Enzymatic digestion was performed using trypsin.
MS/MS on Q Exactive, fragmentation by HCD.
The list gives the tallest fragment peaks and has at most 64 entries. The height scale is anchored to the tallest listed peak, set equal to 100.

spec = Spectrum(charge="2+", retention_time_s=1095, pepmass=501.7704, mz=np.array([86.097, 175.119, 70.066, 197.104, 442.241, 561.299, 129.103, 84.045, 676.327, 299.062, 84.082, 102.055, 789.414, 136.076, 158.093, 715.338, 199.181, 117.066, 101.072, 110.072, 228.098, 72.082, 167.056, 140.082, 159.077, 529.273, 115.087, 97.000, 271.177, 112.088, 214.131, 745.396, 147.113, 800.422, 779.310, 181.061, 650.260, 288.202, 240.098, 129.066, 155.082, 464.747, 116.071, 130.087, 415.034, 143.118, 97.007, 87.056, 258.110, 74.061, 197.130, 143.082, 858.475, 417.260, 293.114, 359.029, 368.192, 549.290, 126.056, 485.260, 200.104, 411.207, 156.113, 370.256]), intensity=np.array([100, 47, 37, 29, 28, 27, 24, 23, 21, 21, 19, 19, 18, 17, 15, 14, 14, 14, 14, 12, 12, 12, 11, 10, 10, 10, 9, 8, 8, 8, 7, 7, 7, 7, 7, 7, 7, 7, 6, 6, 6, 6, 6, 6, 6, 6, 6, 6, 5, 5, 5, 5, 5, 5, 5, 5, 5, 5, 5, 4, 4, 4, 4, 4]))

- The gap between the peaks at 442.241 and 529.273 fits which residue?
  The distance between the peaks is 87.032, which fits the residue mass of serine (S), 87.032.

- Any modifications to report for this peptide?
  Yes, the peptide has carbamidomethylation on E6.

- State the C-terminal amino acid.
  Arginine, i.e. R.

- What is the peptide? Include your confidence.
  GRLDSE[Carbamidomethyl]LR (good)

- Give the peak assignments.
  86.097 (Imm-L/I); 175.119 (y1); 197.104 (b2-NH3); 442.241 (b4); 561.299 (y4); 676.327 (y5); 789.414 (y6); 158.093 (y1-NH3); 715.338 (b6); 529.273 (b5); 271.177 (y2-NH3); 112.088 (Imm-R-NH3); 214.131 (b2); 288.202 (y2); 464.747 (y7-NH3^2)

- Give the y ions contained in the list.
  y1, y2, y4, y5 and y6.